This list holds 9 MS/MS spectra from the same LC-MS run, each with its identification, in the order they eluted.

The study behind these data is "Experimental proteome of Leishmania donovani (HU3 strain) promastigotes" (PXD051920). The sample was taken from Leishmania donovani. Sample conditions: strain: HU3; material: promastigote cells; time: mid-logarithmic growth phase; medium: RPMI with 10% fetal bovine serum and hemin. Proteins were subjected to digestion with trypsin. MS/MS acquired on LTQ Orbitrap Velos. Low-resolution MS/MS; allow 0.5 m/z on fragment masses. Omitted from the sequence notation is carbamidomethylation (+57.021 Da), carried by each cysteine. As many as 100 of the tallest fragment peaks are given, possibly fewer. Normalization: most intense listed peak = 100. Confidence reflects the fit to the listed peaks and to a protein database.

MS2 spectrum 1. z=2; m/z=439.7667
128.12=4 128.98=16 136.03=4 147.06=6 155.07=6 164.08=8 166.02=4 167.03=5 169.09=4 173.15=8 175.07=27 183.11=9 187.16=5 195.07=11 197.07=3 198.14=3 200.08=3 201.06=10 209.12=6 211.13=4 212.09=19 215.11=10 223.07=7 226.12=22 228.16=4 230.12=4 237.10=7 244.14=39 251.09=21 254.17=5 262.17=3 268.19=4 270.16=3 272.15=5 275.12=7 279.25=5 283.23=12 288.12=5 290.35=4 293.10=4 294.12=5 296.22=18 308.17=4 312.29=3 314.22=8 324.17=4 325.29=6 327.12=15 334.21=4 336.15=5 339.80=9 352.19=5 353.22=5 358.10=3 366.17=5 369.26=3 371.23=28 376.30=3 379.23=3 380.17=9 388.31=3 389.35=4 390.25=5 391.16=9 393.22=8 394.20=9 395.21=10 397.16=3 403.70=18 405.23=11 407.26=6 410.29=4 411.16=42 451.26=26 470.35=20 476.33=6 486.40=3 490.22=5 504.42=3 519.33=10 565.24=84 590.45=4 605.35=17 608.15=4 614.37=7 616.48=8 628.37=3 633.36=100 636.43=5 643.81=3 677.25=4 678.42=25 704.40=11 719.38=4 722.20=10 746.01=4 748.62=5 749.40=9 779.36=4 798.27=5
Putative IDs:
- VTIHGPVR: 99%
Theoretical neutral mass: 877.5134 Da
Share of listed intensity explained: 32%
Matched peaks:
a2+: 173.15
y1+: 175.07
b2-H2O+: 183.11
b2+: 201.06
b4++: 226.12
y5++: 283.23
b3-H2O+: 296.22
b3+: 314.22
y6++: 339.80
y3+: 371.23
b4+: 451.26
b5-H2O+: 490.22
y5+: 565.24
b6+: 605.35
y6+: 678.42
b7+: 704.40
y7+: 779.36

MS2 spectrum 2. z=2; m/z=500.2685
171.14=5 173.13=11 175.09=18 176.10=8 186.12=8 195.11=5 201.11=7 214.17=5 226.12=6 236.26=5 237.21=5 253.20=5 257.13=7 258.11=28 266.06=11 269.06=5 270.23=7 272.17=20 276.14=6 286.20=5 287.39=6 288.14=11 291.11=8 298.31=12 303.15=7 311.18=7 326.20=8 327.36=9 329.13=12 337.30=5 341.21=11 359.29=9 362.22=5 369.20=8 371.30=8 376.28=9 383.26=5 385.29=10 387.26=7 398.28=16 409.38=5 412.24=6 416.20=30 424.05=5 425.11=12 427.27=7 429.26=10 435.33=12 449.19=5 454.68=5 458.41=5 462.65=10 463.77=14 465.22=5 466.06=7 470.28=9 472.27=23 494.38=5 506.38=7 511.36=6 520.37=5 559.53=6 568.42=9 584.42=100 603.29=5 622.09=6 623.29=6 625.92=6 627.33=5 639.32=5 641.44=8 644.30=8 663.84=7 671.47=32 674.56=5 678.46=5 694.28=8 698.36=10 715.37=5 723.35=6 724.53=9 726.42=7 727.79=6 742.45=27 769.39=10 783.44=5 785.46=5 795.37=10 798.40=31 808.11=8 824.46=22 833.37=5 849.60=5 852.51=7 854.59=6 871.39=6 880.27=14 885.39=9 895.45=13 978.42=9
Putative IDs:
- GAEASPQALR: 99%
Theoretical neutral mass: 998.5145 Da
Share of listed intensity explained: 33%
Matched peaks:
y1+: 175.09
b3+: 258.11
y2-H2O+: 270.23
y2+: 288.14
b4-H2O+: 311.18
b4+: 329.13
y3-H2O+: 341.21
y3+: 359.29
b5+: 416.20
y4-NH3+: 470.28
y5+: 584.42
b7-H2O+: 623.29
b7+: 641.44
y6+: 671.47
b8-H2O+: 694.28
y7+: 742.45
y8+: 871.39

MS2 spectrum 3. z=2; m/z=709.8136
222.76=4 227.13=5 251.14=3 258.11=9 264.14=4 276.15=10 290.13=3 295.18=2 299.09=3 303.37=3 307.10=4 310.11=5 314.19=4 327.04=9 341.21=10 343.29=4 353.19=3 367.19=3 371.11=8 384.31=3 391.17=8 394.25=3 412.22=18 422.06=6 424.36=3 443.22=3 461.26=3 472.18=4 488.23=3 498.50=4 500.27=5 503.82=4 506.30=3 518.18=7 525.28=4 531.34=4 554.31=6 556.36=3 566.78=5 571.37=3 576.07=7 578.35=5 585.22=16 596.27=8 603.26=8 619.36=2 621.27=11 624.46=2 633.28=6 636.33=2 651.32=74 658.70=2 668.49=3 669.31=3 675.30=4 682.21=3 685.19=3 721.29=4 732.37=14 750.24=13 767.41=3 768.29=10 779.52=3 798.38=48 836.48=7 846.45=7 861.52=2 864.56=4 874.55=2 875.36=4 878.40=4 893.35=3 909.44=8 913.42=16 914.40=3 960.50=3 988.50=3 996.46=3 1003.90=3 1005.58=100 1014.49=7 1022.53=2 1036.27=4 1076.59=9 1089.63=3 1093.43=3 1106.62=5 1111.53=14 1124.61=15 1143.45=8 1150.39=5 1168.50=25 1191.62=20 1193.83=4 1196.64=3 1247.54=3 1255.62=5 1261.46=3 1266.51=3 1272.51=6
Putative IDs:
- YSGPTDFPYDEK: 99%
Theoretical neutral mass: 1417.6038 Da
Share of listed intensity explained: 41%
Matched peaks:
b2+: 251.14
y2-H2O+: 258.11
y2+: 276.15
b3-H2O+: 290.13
y3+: 391.17
b5-H2O+: 488.23
b5+: 506.30
y4+: 554.31
y10++: 585.22
b6-H2O+: 603.26
b6+: 621.27
y5-H2O+: 633.28
y5+: 651.32
b7-H2O+: 750.24
b7+: 768.29
y6+: 798.38
y7+: 913.42
y7+ 13C: 914.40
y8-H2O+: 996.46
y8+: 1014.49
y9+: 1111.53
b10+: 1143.45
y10+: 1168.50
y11+: 1255.62
b11+: 1272.51

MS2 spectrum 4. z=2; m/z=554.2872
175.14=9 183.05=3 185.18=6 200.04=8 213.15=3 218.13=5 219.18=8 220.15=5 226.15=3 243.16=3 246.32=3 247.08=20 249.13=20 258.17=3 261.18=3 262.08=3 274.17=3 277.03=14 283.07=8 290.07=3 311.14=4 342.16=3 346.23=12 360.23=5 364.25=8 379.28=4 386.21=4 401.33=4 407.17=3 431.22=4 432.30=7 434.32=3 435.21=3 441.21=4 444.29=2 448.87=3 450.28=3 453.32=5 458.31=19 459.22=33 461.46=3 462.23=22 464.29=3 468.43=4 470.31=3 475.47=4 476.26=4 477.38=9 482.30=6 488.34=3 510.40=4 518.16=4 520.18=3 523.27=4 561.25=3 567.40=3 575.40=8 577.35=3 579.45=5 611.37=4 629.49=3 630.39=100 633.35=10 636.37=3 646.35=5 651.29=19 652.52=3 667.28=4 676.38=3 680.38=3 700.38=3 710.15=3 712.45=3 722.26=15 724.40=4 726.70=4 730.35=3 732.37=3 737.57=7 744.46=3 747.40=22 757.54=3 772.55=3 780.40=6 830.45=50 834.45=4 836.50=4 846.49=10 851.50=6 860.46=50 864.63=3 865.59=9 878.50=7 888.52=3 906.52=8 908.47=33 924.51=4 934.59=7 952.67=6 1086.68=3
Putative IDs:
- AQGEFIGMVR: 90%
Theoretical neutral mass: 1106.5543 Da
Share of listed intensity explained: 14%
Matched peaks:
y1+: 175.14
b2-NH3+: 183.05
b2+: 200.04
y2+: 274.17
b4+: 386.21
y4+: 462.23
y5+: 575.40
b6+: 646.35
y6+: 722.26
y7+: 851.50
y8+: 908.47

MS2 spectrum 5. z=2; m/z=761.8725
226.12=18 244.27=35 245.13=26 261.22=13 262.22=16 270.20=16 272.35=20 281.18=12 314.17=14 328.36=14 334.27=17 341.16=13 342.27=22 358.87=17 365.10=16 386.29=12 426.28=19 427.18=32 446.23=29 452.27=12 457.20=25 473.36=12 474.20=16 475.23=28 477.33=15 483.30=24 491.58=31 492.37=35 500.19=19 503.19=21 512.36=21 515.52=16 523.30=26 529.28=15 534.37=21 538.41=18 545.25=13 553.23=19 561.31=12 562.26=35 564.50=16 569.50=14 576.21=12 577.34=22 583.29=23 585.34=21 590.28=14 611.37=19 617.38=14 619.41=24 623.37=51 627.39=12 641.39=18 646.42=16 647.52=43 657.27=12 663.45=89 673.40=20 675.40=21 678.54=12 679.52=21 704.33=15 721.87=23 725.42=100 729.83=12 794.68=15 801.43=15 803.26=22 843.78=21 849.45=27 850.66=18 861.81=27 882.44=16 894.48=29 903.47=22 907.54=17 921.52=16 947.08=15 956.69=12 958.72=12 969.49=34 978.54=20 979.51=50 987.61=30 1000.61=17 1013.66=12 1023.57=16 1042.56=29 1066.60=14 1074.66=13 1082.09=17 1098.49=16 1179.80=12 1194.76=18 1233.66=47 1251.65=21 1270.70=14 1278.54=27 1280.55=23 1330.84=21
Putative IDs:
- TSVGTVEWYNNPR: 90%
Theoretical neutral mass: 1521.7212 Da
Share of listed intensity explained: 16%
Matched peaks:
b3-H2O+: 270.20
y2+: 272.35
y3+: 386.29
b5+: 446.23
y4-NH3+: 483.30
y4+: 500.19
b6+: 545.25
y5+: 663.45
y6+: 849.45
y7+: 978.54
b9+: 1023.57
b11-H2O+: 1233.66
b11+: 1251.65

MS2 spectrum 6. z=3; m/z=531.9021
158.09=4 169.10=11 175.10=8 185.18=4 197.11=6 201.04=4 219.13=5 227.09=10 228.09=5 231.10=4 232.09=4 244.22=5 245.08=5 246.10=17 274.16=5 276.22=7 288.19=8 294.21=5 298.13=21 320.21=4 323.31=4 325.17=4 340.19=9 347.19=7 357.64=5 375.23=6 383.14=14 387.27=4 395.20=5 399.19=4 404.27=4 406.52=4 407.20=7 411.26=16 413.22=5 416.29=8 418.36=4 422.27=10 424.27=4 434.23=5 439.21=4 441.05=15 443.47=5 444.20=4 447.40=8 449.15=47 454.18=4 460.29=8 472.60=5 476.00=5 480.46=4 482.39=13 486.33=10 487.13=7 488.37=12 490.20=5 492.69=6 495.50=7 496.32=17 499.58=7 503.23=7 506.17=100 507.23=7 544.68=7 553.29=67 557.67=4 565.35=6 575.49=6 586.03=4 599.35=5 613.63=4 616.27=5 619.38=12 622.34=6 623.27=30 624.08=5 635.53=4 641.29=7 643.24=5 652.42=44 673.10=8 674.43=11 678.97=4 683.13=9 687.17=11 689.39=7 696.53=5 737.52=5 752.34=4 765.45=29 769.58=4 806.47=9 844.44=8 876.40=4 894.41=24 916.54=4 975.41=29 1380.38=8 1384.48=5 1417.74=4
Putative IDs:
- DDFHSIEMIGGGCR: 95%
Theoretical neutral mass: 1592.6712 Da
Share of listed intensity explained: 22%
Matched peaks:
y1-NH3+: 158.09
y1+: 175.10
b2+: 231.10
y4+: 449.15
y5+: 506.17
y5+ 13C: 507.23
y6+: 619.38
b7+: 844.44
b8+: 975.41

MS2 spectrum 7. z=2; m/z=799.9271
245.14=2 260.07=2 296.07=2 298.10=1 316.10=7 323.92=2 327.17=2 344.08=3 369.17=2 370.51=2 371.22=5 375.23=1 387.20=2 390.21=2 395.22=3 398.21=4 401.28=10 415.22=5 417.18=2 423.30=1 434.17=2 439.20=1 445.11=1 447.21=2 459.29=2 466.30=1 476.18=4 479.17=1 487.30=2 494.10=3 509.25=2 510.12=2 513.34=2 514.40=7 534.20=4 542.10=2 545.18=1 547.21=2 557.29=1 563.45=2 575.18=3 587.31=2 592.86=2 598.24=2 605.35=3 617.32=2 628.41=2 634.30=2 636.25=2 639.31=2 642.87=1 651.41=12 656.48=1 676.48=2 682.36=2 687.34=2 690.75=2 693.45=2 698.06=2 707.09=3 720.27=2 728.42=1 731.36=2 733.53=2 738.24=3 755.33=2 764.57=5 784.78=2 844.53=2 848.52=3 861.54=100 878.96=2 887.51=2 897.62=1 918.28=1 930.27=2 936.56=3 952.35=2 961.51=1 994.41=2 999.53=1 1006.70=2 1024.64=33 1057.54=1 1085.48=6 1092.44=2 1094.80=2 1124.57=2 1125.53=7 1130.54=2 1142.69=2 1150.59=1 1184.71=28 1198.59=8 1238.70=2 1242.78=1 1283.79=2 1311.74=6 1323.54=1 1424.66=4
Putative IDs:
- ADEVCYPLHILLR: 99%
Theoretical neutral mass: 1597.8286 Da
Share of listed intensity explained: 61%
Matched peaks:
b3+: 316.10
b4-NH3+: 398.21
y3+: 401.28
b4+: 415.22
y4+: 514.40
a5+: 547.21
b5+: 575.18
y5+: 651.41
y11++: 707.09
b6+: 738.24
y6+: 764.57
y7+: 861.54
y8+: 1024.64
b9+: 1085.48
y9+: 1184.71
b10+: 1198.59
b11+: 1311.74
b12+: 1424.66

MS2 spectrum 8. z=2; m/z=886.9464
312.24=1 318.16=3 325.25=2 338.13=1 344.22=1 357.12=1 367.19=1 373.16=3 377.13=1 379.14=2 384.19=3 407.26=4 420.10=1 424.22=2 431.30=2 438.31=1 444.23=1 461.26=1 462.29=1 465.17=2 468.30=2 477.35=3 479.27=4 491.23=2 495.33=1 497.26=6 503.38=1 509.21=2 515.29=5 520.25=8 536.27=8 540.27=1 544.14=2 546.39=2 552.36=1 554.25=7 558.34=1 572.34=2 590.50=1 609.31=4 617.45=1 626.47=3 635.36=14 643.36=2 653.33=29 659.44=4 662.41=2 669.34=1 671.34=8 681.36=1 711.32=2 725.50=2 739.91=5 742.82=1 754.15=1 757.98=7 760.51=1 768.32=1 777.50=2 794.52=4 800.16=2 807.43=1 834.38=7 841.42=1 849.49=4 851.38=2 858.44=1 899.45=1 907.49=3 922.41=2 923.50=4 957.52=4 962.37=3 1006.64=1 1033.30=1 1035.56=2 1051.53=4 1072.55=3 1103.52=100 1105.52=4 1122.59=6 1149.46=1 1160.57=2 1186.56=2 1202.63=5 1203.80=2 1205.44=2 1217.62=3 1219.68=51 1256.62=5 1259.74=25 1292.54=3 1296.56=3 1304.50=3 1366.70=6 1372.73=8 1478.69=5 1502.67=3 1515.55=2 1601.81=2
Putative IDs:
- YTAAFPAEGAAFVAQMK: 90%
Theoretical neutral mass: 1771.8603 Da
Share of listed intensity explained: 25%
Matched peaks:
b3-H2O+: 318.16
b4+: 407.26
y4+: 477.35
b5-H2O+: 536.27
b5+: 554.25
y7+: 794.52
b8+: 851.38
y9+: 922.41
y10+: 1051.53
y11-NH3+: 1105.52
y11+: 1122.59
y12-NH3+: 1202.63
y12-NH3+ 13C: 1203.80
y12+: 1219.68
b13+: 1296.56
y13+: 1366.70
b15-NH3+: 1478.69

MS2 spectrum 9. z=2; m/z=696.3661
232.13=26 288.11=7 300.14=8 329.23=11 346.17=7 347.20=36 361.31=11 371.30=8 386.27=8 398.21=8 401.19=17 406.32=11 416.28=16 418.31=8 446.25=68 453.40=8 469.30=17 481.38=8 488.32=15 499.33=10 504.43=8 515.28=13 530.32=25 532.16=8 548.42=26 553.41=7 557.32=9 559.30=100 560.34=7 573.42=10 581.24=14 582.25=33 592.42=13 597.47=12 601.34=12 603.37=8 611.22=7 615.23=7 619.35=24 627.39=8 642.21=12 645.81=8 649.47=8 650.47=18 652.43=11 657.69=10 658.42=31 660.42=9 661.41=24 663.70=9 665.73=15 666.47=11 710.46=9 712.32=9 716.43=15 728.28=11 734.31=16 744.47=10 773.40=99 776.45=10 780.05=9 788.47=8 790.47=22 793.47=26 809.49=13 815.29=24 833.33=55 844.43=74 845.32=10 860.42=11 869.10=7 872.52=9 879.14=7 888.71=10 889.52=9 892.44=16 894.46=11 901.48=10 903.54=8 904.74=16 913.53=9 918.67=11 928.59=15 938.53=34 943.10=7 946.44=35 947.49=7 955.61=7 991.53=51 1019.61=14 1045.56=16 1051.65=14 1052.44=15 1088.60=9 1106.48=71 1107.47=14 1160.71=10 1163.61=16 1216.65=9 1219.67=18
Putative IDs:
- TALDFADVIVDGR: 99%
Theoretical neutral mass: 1390.7092 Da
Share of listed intensity explained: 48%
Matched peaks:
y2+: 232.13
y3+: 347.20
b4+: 401.19
y4+: 446.25
b5-H2O+: 530.32
y5+: 559.30
y5+ 13C: 560.34
b6-H2O+ or y11-H2O++: 601.34
b6+: 619.35
y12++: 645.81
y6+: 658.42
b7+: 734.31
y7+: 773.40
b8-H2O+: 815.29
b8+: 833.33
y8+: 844.43
y8+ 13C: 845.32
b9+: 946.44
b9+ 13C: 947.49
y9+: 991.53
b10+: 1045.56
y10+: 1106.48
y10+ 13C: 1107.47
y11+: 1219.67